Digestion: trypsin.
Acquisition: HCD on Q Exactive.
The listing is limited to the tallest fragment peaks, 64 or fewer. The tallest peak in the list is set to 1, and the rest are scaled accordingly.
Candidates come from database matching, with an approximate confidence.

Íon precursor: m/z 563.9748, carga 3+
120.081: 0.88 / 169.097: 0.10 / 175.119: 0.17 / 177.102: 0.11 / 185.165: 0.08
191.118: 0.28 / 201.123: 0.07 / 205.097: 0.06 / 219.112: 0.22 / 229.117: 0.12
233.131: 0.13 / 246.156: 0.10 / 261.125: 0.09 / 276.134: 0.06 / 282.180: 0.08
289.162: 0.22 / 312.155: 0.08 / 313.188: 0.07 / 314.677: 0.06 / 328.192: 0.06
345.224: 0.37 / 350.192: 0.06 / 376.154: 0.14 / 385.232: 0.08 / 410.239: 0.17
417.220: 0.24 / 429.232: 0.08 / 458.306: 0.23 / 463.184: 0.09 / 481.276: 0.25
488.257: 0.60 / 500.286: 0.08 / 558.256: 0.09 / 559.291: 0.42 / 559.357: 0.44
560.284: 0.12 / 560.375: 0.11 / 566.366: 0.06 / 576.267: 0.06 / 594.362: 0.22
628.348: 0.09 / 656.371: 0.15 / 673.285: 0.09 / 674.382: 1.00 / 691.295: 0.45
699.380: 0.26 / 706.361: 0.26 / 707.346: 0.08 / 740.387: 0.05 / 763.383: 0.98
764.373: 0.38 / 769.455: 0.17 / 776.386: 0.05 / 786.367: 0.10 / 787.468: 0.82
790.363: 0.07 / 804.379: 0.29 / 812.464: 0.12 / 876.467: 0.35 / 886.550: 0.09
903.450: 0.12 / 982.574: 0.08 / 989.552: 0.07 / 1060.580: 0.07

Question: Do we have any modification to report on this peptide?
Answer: Yes. The peptide carries the following: oxidation on M1.

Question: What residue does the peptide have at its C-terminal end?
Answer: R = arginine.

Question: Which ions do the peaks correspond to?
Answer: y(1) = 175.119, y(2) = 246.156, y(3) = 345.224, y(4) = 458.306, y(5) = 559.357, y(6) = 674.382, y(7) = 787.468, b(2) = 261.125, b(3) = 376.154, b(4) = 463.184, b(5) = 576.267, b(6) = 691.295, b(7) = 804.379, b(8) = 903.450, y(6)-18 = 656.371, y(7)-18 = 769.455, y(7)-18(2+) = 385.232, b(3)-64 = 312.155, b(5)-18 = 558.256, b(6)-18 = 673.285, b(7)-18 = 786.367, a(2) = 233.131, a(7) = 776.386, internal SL = 201.123, internal ID = 229.117, internal IDSL = 429.232

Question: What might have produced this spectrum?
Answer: M(ox)IDSLDLVIDTIVAR
Confidence: confident, 99%

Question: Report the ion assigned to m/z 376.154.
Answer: m/z 376.154 represents b(3), namely the first 3 residues (MID), charge 1+.

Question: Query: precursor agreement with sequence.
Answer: Calculated m/z: 563.9746; error: +0.4 ppm.